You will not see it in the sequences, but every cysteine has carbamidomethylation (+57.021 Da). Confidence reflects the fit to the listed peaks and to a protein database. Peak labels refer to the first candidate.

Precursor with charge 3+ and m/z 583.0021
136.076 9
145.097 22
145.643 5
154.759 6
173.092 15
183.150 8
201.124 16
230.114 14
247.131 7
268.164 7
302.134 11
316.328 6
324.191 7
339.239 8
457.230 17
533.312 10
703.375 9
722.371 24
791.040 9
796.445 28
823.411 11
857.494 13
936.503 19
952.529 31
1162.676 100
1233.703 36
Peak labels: 796.445 [y7]; 952.529 [y9 +GV]; 533.312 [y10²⁺ +L]; 1162.676 [y11 +P]; 1233.703 [y12 +A]; 173.092 [b2 +TA]; 302.134 [b3 +E]; 145.097 [a2]; 201.124 [int VT]; 268.164 [int PLG]
Proposed peptides:
1. TAEVLAPLGVNVTGIHR - 0.85
Molecular formula: C77H131N23O23 | Explained intensity: 62% | Cleavages seen: 7 of 16 | Stretches of unproven order: T1-A2, V4-L5, G9-V10, N11-R17

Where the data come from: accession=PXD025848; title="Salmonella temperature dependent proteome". Sample from Salmonella enterica subsp. enterica serovar Typhimurium str. 14028S. Sample conditions: strain: 14028s (NCTC 12023); genotype: wild type; material: whole cell lysate; treatment: growth temperature 20 °C; medium: LB medium. Digestion protease: trypsin. The peptides were measured on Q Exactive.